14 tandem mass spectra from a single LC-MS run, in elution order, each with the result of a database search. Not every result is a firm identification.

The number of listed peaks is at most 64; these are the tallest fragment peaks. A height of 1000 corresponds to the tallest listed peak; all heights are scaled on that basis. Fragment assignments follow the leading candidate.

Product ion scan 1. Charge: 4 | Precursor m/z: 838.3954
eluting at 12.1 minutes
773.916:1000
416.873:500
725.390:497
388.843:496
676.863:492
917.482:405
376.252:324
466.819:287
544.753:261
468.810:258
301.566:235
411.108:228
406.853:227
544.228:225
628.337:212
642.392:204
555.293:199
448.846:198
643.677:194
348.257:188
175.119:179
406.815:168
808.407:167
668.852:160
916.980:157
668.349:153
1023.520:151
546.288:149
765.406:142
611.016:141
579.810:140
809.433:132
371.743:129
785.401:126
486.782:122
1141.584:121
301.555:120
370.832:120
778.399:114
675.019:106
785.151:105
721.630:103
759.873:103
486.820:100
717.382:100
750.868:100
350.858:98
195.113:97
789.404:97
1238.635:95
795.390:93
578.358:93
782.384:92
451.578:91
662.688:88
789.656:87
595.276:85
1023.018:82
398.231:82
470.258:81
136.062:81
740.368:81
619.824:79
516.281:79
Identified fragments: 175.119 = y1, 808.407 = y7, 579.810 = y10^2, 628.337 = y11^2, 676.863 = y12^2, 451.578 = y12^3, 725.390 = y13^2, 773.916 = y14^2, 516.281 = y14^3, 809.433 = y15^2, 916.980 = y17^2, 1023.018 = y19^2, 1141.584 = y10-NH3, 1238.635 = y11-NH3, 619.824 = y11-NH3^2, 668.349 = y12-NH3^2, 765.406 = y14-NH3^2, 398.231 = b4-H3PO4^2, 470.258 = b6-H3PO4^2, 668.852 = y12-NH3^2 M+1, 917.482 = y17^2 M+1, 1023.520 = y19^2 M+1
Best candidate: [+304.2071]-QRS[+79.9663]HSGTS[+79.9663]PDNTAPPPPPPRPQPSHSR with an M+1 precursor
Confidence: likely
Next best: [+304.2071]-QRSHS[+79.9663]GTS[+79.9663]PDNTAPPPPPPRPQPSHSR with an M+1 precursor [long shot]; [+304.2071]-QRS[+79.9663]HSGT[+79.9663]SPDNTAPPPPPPRPQPSHSR with an M+1 precursor [long shot]
Positional isomers that this scan does not fully resolve.

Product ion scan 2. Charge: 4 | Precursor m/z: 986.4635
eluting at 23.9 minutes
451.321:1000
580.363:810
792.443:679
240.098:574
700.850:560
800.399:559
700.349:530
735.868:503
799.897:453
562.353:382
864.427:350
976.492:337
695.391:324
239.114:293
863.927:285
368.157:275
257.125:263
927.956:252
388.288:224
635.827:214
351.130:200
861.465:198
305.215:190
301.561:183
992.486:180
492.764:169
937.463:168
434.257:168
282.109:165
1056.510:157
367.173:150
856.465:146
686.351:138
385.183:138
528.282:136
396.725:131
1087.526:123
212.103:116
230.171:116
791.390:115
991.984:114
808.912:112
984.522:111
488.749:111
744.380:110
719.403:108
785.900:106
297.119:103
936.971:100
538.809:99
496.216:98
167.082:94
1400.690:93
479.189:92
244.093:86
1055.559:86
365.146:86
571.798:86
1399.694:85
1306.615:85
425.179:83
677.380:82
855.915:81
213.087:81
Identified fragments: 451.321 = y1, 580.363 = y2, 695.391 = y3, 792.443 = y4, 396.725 = y4^2, 434.257 = b1, 719.403 = b3, 856.465 = b4, 984.522 = b5, 492.764 = b5^2, 1055.559 = b6, 528.282 = b6^2, 571.798 = b7^2, 635.827 = b8^2, 1399.694 = b9, 700.349 = b9^2, 735.868 = b10^2, 799.897 = b11^2, 863.927 = b12^2, 927.956 = b13^2, 991.984 = b14^2, 562.353 = y2-H2O, 677.380 = y3-H2O, 861.465 = y5-H3PO4, 976.492 = y6-H3PO4, 488.749 = y6-H3PO4^2, 1306.615 = y9-H3PO4, 791.390 = b11-NH3^2, 213.087 = int. PD, 244.093 = int. DQ, 257.125 = int. QQ, 385.183 = int. QQQ, 305.215 = cleaved tag, 700.850 = b9^2 M+1, 800.399 = b11^2 M+1, 864.427 = b12^2 M+1, 992.486 = b14^2 M+1, 1400.690 = b9 M+1
Best candidate: [+304.2071]-EREHQASQEAQQQQQQQGLSDQDS[+79.9663]PDEK[+304.2071] with an M+2 precursor
Confidence: near certain
Intensity explained: 72%

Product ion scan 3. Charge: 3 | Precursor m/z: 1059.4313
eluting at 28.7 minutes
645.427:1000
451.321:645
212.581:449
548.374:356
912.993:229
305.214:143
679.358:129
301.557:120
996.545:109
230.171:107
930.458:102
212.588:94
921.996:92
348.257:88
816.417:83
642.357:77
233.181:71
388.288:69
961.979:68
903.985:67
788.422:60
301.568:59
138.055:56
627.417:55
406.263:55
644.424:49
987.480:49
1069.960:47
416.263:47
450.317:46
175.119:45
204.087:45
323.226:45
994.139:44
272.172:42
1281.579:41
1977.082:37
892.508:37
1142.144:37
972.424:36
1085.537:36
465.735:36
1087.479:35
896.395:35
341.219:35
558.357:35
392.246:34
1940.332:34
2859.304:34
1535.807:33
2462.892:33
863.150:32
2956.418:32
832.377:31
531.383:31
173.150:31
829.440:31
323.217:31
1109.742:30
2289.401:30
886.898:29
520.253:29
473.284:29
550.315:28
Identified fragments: 451.321 = y1, 548.374 = y2, 645.427 = y3, 323.217 = y3^2, 406.263 = b1, 550.315 = b3, 679.358 = b4, 816.417 = b5, 930.458 = b6, 465.735 = b6^2, 987.480 = b7, 627.417 = y3-H2O, 788.422 = a5, 305.214 = cleaved tag
Best candidate: [+304.2071]-TGSEHNGPM[+15.9949]DGQSGS[+79.9663]ET[+79.9663]S[+79.9663]PDPPK[+304.2071]
Confidence: long shot
Next best: [+304.2071]-TGSEHNGPM[+15.9949]DGQS[+79.9663]GSET[+79.9663]S[+79.9663]PDPPK[+304.2071] [long shot]; [+304.2071]-TGSEHNGPM[+15.9949]DGQS[+79.9663]GS[+79.9663]ETS[+79.9663]PDPPK[+304.2071] [long shot]; [+304.2071]-TGSEHNGPM[+15.9949]DGQS[+79.9663]GS[+79.9663]ET[+79.9663]SPDPPK[+304.2071] [long shot]
Positional isomers that this scan does not fully resolve.

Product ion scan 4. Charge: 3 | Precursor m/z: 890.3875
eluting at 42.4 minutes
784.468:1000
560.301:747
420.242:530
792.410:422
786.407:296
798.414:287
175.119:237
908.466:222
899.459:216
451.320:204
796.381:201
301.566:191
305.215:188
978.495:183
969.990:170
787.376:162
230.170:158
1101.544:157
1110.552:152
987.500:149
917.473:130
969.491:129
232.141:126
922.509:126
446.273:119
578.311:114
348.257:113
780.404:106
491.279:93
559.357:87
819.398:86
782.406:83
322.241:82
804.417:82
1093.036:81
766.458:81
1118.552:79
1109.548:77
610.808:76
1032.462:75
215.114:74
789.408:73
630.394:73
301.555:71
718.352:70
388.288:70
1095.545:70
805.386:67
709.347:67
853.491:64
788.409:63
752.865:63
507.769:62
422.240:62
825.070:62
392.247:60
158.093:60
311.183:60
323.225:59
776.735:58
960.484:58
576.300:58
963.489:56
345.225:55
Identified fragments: 175.119 = y1, 232.141 = y2, 345.225 = y3, 446.273 = y4, 559.357 = y5, 630.394 = y6, 784.468 = y8, 420.242 = b1, 491.279 = b2, 158.093 = y1-NH3, 215.114 = y2-NH3, 766.458 = y8-H2O, 853.491 = y9-H3PO4, 560.301 = b3-H3PO4, 507.769 = b8-H3PO4^2, 576.300 = b9-H3PO4^2, 392.247 = a1, 311.183 = int. PGR, 305.215 = cleaved tag
Best candidate: [+304.2071]-DAS[+79.9663]PGRGSHSQSS[+79.9663]S[+79.9663]PGALTLGR
Confidence: long shot
Next best: [+304.2071]-DASPGRGS[+79.9663]HSQSS[+79.9663]S[+79.9663]PGALTLGR [long shot]; [+304.2071]-DAS[+79.9663]PGRGSHS[+79.9663]QSSS[+79.9663]PGALTLGR [long shot]; [+304.2071]-DASPGRGS[+79.9663]HS[+79.9663]QSSS[+79.9663]PGALTLGR [long shot]
Positional isomers that this scan does not fully resolve.

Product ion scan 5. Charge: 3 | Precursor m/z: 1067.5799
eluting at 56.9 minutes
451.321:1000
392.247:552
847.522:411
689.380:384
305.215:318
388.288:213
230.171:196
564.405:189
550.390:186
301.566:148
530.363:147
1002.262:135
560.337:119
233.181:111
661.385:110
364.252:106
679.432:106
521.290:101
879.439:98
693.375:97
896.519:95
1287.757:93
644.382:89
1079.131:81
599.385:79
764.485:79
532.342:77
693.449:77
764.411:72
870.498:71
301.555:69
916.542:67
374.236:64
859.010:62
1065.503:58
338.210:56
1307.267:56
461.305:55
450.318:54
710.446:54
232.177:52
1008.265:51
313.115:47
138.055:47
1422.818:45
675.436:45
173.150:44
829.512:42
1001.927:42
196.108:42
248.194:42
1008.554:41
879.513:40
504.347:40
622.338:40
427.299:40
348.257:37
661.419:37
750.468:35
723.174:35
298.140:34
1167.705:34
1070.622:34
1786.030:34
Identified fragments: 451.321 = y1, 550.390 = y2, 679.432 = y3, 750.468 = y4, 847.522 = y5, 392.247 = b1, 560.337 = b3, 689.380 = b4, 693.375 = b7^2, 661.419 = y3-H2O, 829.512 = y5-H2O, 916.542 = y6-H3PO4, 710.446 = y8-H3PO4^2, 859.010 = y11-H3PO4^2, 1287.757 = b7-H3PO4, 644.382 = b7-H3PO4^2, 364.252 = a1, 461.305 = a2, 532.342 = a3, 661.385 = a4, 298.140 = int. PAE, 504.347 = int. AK[+304.2071], 530.363 = int. PK[+304.2071], 305.215 = cleaved tag
Best candidate: [+304.2071]-SPAEPK[+304.2071]S[+79.9663]PAEAK[+304.2071]S[+79.9663]PAEVK[+304.2071] with an M+1 precursor
Confidence: near certain
Intensity explained: 59%

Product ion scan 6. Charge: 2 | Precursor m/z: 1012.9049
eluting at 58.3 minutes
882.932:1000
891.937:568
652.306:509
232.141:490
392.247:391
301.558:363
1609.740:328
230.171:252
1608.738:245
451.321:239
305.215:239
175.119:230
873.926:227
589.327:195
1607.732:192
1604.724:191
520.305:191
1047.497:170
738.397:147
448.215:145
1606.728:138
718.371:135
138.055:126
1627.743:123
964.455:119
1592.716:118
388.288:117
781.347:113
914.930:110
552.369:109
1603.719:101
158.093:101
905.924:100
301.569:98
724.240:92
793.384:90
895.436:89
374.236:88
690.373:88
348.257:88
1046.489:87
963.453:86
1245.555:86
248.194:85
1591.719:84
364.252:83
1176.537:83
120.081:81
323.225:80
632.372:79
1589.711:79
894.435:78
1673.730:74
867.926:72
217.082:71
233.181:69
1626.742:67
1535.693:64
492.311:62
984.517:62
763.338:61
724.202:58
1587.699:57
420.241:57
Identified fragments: 175.119 = y1, 232.141 = y2, 448.215 = y4, 652.306 = y6, 781.347 = y7, 894.435 = y8, 392.247 = b1, 520.305 = b2, 158.093 = y1-NH3, 763.338 = y7-H2O, 963.453 = y9-H3PO4, 589.327 = b3-H3PO4, 718.371 = b4-H3PO4, 364.252 = a1, 492.311 = a2, 120.081 = imm. F, 305.215 = cleaved tag, 895.436 = y8 M+1, 964.455 = y9-H3PO4 M+1
Best candidate: [+304.2071]-SQS[+79.9663]EM[+15.9949]S[+79.9663]LEGFSEGR with an M+1 precursor
Confidence: near certain
Intensity explained: 33%

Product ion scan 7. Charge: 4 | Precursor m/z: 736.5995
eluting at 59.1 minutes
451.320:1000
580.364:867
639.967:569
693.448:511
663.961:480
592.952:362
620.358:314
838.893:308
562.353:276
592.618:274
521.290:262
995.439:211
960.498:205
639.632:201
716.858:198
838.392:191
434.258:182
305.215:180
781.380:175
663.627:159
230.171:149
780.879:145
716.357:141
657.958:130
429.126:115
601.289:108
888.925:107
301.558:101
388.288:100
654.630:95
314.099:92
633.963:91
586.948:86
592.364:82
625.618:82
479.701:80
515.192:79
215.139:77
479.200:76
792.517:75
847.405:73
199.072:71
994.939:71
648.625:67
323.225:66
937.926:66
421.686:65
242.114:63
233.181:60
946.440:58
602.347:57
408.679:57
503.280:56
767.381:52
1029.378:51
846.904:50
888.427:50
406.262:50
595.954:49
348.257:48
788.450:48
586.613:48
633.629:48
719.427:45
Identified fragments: 451.320 = y1, 580.364 = y2, 693.448 = y3, 792.517 = y4, 434.258 = b1, 521.290 = b2, 620.358 = b3, 719.427 = b4, 562.353 = y2-H2O, 503.280 = b2-H2O, 602.347 = b3-H2O, 788.450 = b5-H3PO4, 960.498 = b7-H3PO4, 716.357 = b11-H3PO4^2, 780.879 = b12-H3PO4^2, 838.392 = b13-H3PO4^2, 406.262 = a1, 592.364 = a3, 305.215 = cleaved tag, 716.858 = b11-H3PO4^2 M+1, 781.380 = b12-H3PO4^2 M+1, 838.893 = b13-H3PO4^2 M+1
Best candidate: [+304.2071]-ESVVS[+79.9663]GDDRAEEDM[+15.9949]DDVLEK[+304.2071] with an M+1 precursor
Confidence: very likely
Intensity explained: 52%

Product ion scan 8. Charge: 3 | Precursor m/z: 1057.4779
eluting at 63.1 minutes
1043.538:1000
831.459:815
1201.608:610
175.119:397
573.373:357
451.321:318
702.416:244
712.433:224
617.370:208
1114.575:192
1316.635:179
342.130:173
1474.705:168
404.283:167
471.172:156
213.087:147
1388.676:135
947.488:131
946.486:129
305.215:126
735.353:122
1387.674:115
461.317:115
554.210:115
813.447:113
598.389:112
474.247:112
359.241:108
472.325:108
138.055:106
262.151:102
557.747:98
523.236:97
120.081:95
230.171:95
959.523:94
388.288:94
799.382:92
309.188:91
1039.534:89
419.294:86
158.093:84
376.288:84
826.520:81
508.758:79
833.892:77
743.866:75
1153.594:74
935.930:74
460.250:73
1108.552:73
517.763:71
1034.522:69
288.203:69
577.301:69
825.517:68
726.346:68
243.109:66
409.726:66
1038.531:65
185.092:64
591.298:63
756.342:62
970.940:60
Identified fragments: 175.119 = y1, 288.203 = y2, 359.241 = y3, 472.325 = y4, 573.373 = y5, 702.416 = y6, 831.459 = y7, 946.486 = y8, 1043.538 = y9, 1114.575 = y10, 1201.608 = y11, 1316.635 = y12, 1387.674 = y13, 1474.705 = y14, 461.317 = b1, 523.236 = b6^2, 158.093 = y1-NH3, 813.447 = y7-H2O, 617.370 = b3-H3PO4, 309.188 = b3-H3PO4^2, 409.726 = b5-H3PO4^2, 947.488 = b6-H3PO4, 474.247 = b6-H3PO4^2, 1034.522 = b7-H3PO4, 517.763 = b7-H3PO4^2, 557.747 = b7-H2O^2, 591.298 = b8-H3PO4^2, 735.353 = b11-H3PO4^2, 799.382 = b12-H3PO4^2, 935.930 = b15-H3PO4^2, 185.092 = int. PD-CO, 213.087 = int. PD, 243.109 = int. NQ, 342.130 = int. PDE, 471.172 = int. PDEE, 120.081 = imm. F, 305.215 = cleaved tag, 1388.676 = y13 M+1
Best candidate: [+304.2071]-RSS[+79.9663]SNESFSSNQSADSAPDEETLALR with an M+1 precursor
Confidence: toss-up
Next best: [+304.2071]-RS[+79.9663]SSNESFSSNQSADSAPDEETLALR with an M+1 precursor [toss-up]
Positional isomers that this scan does not fully resolve.

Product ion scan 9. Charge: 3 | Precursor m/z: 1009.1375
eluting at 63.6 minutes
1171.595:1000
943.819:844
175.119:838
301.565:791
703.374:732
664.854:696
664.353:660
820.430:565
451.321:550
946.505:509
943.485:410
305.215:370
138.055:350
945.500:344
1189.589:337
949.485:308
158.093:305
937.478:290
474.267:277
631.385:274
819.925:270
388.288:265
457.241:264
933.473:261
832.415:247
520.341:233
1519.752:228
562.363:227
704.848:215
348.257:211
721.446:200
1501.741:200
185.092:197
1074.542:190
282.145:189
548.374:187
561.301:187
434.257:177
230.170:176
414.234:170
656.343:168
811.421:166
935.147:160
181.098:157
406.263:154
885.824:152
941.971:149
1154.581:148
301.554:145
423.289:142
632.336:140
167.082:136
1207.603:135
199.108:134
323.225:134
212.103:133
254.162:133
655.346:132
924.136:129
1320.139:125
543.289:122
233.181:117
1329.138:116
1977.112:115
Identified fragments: 175.119 = y1, 474.267 = y4, 561.301 = y5, 632.336 = y6, 703.374 = y7, 832.415 = y8, 945.500 = y9, 1074.542 = y10, 1171.595 = y11, 664.353 = y12^2, 819.925 = y15^2, 406.263 = b1, 562.363 = b2, 158.093 = y1-NH3, 457.241 = y4-NH3, 543.289 = y5-H2O, 655.346 = y12-H2O^2, 631.385 = b3-H3PO4, 946.505 = b5-H3PO4, 305.215 = cleaved tag, 664.854 = y12^2 M+1, 820.430 = y15^2 M+1
Best candidate: [+304.2071]-TRS[+79.9663]WESSS[+79.9663]PVDRPELEAASPTTR with an M+2 precursor
Confidence: likely
Next best: [+304.2071]-TRS[+79.9663]WESS[+79.9663]SPVDRPELEAASPTTR with an M+2 precursor [long shot]; [+304.2071]-TRS[+79.9663]WES[+79.9663]SSPVDRPELEAASPTTR with an M+2 precursor [long shot]
Positional isomers that this scan does not fully resolve.

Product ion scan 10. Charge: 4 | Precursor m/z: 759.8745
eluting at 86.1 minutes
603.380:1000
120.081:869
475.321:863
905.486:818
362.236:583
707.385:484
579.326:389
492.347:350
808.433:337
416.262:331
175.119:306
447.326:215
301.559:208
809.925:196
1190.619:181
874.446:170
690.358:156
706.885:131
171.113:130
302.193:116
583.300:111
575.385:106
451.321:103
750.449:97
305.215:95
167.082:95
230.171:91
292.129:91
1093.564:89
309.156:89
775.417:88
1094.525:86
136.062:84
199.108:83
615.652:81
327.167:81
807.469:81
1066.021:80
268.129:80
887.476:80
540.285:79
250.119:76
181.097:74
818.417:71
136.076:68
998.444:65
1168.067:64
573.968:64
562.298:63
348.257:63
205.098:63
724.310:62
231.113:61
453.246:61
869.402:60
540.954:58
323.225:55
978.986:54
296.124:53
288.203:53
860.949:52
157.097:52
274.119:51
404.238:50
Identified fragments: 175.119 = y1, 288.203 = y2, 416.262 = y4, 579.326 = y5, 707.385 = y6, 808.433 = y7, 905.486 = y8, 453.246 = y8^2, 1093.564 = y10, 1190.619 = y11, 362.236 = b1, 475.321 = b2, 603.380 = b3, 750.449 = b4, 807.469 = b5, 706.885 = b10^2, 775.417 = b11^2, 562.298 = y5-NH3, 690.358 = y6-NH3, 887.476 = y8-H2O, 978.986 = y17-H3PO4^2, 1094.525 = y20-H3PO4^2, 1168.067 = y21-H3PO4^2, 809.925 = b12-H3PO4^2, 874.446 = b13-H3PO4^2, 447.326 = a2, 575.385 = a3, 171.113 = int. TP-CO, 181.097 = int. TP-H2O, 199.108 = int. TP, 205.098 = int. FG, 292.129 = int. QY, 309.156 = int. PTQ-H2O, 327.167 = int. PTQ, 120.081 = imm. F, 136.076 = imm. Y, 305.215 = cleaved tag
Best candidate: [+304.2071]-GLQFGSSFQRHS[+79.9663]EPSTPTQYGALR with an M+1 precursor
Confidence: very likely
Intensity explained: 79%

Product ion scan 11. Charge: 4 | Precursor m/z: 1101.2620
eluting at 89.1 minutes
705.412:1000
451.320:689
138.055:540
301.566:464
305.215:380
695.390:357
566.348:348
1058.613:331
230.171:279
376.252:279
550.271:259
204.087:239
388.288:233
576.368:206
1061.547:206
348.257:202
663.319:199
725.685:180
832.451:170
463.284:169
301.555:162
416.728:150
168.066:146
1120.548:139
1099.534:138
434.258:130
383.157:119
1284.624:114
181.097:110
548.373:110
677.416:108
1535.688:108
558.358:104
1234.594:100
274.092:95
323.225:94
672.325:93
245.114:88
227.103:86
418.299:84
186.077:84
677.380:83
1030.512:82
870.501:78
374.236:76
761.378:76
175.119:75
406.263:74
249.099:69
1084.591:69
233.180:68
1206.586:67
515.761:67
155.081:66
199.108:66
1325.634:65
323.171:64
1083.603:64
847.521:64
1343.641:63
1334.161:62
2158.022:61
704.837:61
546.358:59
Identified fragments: 451.320 = y1, 566.348 = y2, 695.390 = y3, 832.451 = y4, 416.728 = y4^2, 376.252 = b1, 463.284 = b2, 576.368 = b3, 705.412 = b4, 1120.548 = b17^2, 1234.594 = b20^2, 677.380 = y3-H2O, 1030.512 = y6-H2O, 515.761 = y6-H2O^2, 1343.641 = y9-H3PO4, 672.325 = y9-H3PO4^2, 558.358 = b3-H2O, 348.257 = a1, 548.373 = a3, 677.416 = a4, 199.108 = int. EP-CO, 227.103 = int. EP, 305.215 = cleaved tag
Best candidate: [+304.2071]-ASIEPPEEEEEERPVVN[+0.9840]GNGVVIT[+79.9663]PES[+79.9663]SEHEDK[+304.2071] with an M+1 precursor
Confidence: very likely
Intensity explained: 47%

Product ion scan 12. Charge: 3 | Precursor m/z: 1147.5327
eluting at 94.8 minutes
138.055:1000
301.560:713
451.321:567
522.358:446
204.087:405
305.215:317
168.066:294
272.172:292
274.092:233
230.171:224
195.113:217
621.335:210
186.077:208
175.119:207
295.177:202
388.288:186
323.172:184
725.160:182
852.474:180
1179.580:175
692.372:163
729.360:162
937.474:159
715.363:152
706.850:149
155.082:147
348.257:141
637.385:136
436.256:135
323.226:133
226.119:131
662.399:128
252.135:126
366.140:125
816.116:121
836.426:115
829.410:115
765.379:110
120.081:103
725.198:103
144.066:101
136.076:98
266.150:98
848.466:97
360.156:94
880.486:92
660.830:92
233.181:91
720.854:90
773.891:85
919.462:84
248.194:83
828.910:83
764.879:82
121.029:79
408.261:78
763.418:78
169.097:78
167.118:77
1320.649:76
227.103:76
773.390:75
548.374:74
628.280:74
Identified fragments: 451.321 = y1, 522.358 = y2, 720.854 = y10^2, 436.256 = b1, 621.335 = b3, 692.372 = b4, 836.426 = b6, 937.474 = b7, 919.462 = b7-H2O, 1320.649 = b11-H3PO4, 729.360 = b12-H3PO4^2, 764.879 = b13-H3PO4^2, 828.910 = b14-H3PO4^2, 408.261 = a1, 360.156 = int. PFD, 120.081 = imm. F, 305.215 = cleaved tag, 765.379 = b13-H3PO4^2 M+1, 829.410 = b14-H3PO4^2 M+1
Best candidate: [+304.2071]-MGQAGSTIS[+79.9663]NSHAQPFDFPDDSQNAK[+304.2071] with an M+2 precursor
Confidence: toss-up
Next best: [+304.2071]-MGQAGSTISNS[+79.9663]HAQPFDFPDDSQNAK[+304.2071] with an M+2 precursor [long shot]; [+304.2071]-MGQAGSTISNSHAQPFDFPDDS[+79.9663]QN[+0.9840]AK[+304.2071] with an M+1 precursor [long shot]

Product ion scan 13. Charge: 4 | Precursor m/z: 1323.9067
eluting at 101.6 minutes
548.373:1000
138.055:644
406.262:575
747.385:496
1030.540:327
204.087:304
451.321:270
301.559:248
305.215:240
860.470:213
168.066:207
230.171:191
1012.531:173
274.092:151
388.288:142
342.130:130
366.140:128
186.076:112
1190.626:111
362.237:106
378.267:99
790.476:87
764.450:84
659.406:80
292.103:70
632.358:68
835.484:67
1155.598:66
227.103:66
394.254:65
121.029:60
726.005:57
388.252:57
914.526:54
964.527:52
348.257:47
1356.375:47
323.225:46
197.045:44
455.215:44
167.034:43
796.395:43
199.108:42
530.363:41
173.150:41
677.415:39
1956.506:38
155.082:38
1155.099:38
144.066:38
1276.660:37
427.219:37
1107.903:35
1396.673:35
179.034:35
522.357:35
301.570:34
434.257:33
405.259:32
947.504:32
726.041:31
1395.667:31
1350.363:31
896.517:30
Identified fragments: 451.321 = y1, 548.373 = y2, 677.415 = y3, 764.450 = y4, 835.484 = y5, 964.527 = y6, 1190.626 = y8, 406.262 = b1, 632.358 = b3, 747.385 = b4, 860.470 = b5, 947.504 = b6, 530.363 = y2-H2O, 659.406 = y3-H2O, 1276.660 = y21-H3PO4^2, 1030.540 = b7-H3PO4, 378.267 = a1, 199.108 = int. TP, 227.103 = int. PE, 342.130 = int. PED, 455.215 = int. PEDI, 914.526 = int. PPEGTK[+304.2071], 305.215 = cleaved tag
Best candidate: [+304.2071]-TPEDIST[+79.9663]PPEGTK[+304.2071]PC[+57.0215]LQTPVTSERGS[+79.9663]PIVQEPEEASEPK[+304.2071] with an M+2 precursor
Confidence: toss-up
Next best: [+304.2071]-TPEDIST[+79.9663]PPEGTK[+304.2071]PC[+57.0215]LQT[+79.9663]PVTSERGSPIVQEPEEASEPK[+304.2071] with an M+2 precursor [long shot]; [+304.2071]-TPEDIST[+79.9663]PPEGTK[+304.2071]PC[+57.0215]LQTPVTS[+79.9663]ERGSPIVQEPEEASEPK[+304.2071] with an M+2 precursor [long shot]; [+304.2071]-TPEDISTPPEGTK[+304.2071]PC[+57.0215]LQT[+79.9663]PVTSERGS[+79.9663]PIVQEPEEASEPK[+304.2071] with an M+2 precursor [long shot]
Positional isomers that this scan does not fully resolve.

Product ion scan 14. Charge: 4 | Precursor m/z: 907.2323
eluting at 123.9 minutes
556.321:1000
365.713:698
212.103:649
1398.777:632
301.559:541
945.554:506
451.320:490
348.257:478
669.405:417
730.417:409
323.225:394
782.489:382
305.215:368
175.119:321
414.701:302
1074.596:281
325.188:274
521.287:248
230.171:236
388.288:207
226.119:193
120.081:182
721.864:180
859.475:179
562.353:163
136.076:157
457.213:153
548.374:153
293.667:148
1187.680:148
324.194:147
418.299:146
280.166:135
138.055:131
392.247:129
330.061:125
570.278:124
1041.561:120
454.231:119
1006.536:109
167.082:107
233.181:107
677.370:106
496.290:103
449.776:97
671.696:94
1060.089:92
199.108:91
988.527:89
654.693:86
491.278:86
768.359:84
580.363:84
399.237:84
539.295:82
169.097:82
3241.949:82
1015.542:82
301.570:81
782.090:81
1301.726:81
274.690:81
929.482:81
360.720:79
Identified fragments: 175.119 = y1, 556.321 = y5, 669.405 = y6, 782.489 = y7, 945.554 = y8, 1074.596 = y9, 1187.680 = y10, 1301.726 = y11, 1398.777 = y12, 491.278 = b2, 324.194 = b3^2, 414.701 = b4^2, 570.278 = b7^2, 539.295 = y5-NH3, 730.417 = b4-H3PO4, 365.713 = b4-H3PO4^2, 1041.561 = b7-H3PO4, 521.287 = b7-H3PO4^2, 859.475 = b10-H3PO4^2, 1015.542 = b13-H3PO4^2, 212.103 = int. PN, 226.119 = int. PQ, 325.188 = int. PNI, 454.231 = int. PNIE, 562.353 = int. K[+304.2071]E, 988.527 = int. PVDDK[+304.2071]E, 136.076 = imm. Y, 305.215 = cleaved tag
Best candidate: [+304.2071]-GERT[+79.9663]PVDDK[+304.2071]EPQSVPNIEYLLPNIGR with an M+1 precursor
Confidence: near certain
Intensity explained: 59%

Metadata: Sample origin: Mus musculus. Brain proteome and phosphoproteome of APP knock-in (NL-G-F) mice were profiled with TMT labelling and compared with wild type controls to understand molecular changes in amyloid pathology. Recorded for this sample: material: brain. The sample was digested using trypsin. Fragmentation by HCD; spectra measured on Q Exactive HF.